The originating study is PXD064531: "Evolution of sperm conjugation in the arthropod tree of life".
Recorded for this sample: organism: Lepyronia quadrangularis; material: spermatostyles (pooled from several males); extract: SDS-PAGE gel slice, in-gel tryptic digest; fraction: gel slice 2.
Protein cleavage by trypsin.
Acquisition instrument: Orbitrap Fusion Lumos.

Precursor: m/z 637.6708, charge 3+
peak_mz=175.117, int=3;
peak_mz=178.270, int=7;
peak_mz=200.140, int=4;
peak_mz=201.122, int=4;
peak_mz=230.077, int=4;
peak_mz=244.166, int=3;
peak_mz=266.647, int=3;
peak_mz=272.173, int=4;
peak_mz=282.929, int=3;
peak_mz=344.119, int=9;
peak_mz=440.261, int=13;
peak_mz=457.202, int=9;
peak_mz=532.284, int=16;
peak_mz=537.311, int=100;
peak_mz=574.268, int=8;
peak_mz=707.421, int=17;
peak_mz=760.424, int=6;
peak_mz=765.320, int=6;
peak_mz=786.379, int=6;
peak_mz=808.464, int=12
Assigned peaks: 175.117: y1 | 272.173: y2 | 440.261: y4 | 537.311: y5 | 707.421: y7 | 808.464: y8 | 230.077: b2 | 344.119: b3 | 457.202: b4
Ranked matches:
1. DNNLLGTFDLTGIPPAPR [secure, 99%]
Molecular formula: C85H135N23O27 | Monoisotopic mass: 1909.9898 Da | Precursor error: +0.4 ppm | Intensity explained: 72% | Bonds covered: 9 of 17 | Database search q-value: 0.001 | Observed mass: 1909.991 Da | Order not shown by the fragments: D1-N2, L5-L10, G12-I13, P15-A16